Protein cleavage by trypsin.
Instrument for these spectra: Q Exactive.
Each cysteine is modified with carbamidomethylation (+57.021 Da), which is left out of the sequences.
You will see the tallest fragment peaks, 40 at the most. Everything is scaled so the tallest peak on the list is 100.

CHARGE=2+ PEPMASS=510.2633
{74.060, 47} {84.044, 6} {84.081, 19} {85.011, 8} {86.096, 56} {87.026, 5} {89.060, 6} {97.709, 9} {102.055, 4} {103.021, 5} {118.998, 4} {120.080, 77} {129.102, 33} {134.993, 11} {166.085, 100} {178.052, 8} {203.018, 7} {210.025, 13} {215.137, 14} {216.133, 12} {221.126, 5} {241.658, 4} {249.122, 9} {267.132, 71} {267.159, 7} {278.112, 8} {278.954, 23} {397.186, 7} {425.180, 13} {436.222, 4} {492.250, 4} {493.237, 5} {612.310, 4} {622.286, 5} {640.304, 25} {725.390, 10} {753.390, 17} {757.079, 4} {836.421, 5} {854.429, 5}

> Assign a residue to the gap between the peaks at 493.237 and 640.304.
Difference 147.067, in line with phenylalanine (F) (residue mass 147.068).

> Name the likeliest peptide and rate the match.
1) SKGYGFITF	99%

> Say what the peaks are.
imm(T) 74.060
imm(K-NH3) 84.081
imm(L/I) 86.096
imm(F) 120.080
y1 166.085
IT internal 215.137
b2 216.133
y2-H2O 249.122
y2 267.132
GYG internal 278.112
GYGF internal 425.180
b5 493.237
a6 612.310
b6 640.304
a7 725.390
b7 753.390
b8-H2O 836.421
b8 854.429

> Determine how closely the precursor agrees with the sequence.
Using the theoretical m/z of 510.2635, one obtains an error of -0.3 ppm.

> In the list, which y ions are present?
y1 and y2.

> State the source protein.
RNA-binding protein 39 (RBM39, Q14498, Homo sapiens), residues 290 to 298 (not unique: other genes encoding it, 3).